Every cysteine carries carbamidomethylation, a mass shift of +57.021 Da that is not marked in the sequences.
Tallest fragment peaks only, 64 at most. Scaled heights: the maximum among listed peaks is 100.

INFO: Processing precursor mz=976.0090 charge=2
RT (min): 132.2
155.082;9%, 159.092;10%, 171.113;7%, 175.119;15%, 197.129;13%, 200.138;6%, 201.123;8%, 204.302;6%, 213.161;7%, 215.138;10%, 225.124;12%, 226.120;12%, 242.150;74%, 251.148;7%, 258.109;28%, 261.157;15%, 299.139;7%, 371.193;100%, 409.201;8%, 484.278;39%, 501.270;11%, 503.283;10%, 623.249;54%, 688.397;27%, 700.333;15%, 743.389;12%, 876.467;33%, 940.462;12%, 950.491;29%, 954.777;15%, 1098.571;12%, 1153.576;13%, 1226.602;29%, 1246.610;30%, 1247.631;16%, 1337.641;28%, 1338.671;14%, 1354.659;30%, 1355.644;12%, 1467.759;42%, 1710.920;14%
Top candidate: IQELLQEFFDGKELNK
Certainty: near certain
Modifications: none
Mass error: -3.3 ppm
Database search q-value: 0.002
Neutral mass: 1950.003 Da
Order not shown by the fragments: I1-Q2, E7-F8, F9-D10, G11-K12, E13-L14, N15-K16
Fragment assignments: 371.19 b3, 242.15 b2, 1467.76 y12, 484.28 b4, 1246.61 b10-NH3, 1354.66 y11, 950.49 y8, 1226.60 y10, 1337.64 y11-NH3, 258.11 int. QE, 688.40 y6, 261.16 y2, 225.12 b2-NH3, 503.28 y4

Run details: For digestion, trypsin was used. The experiment used Q Exactive as its mass spectrometer.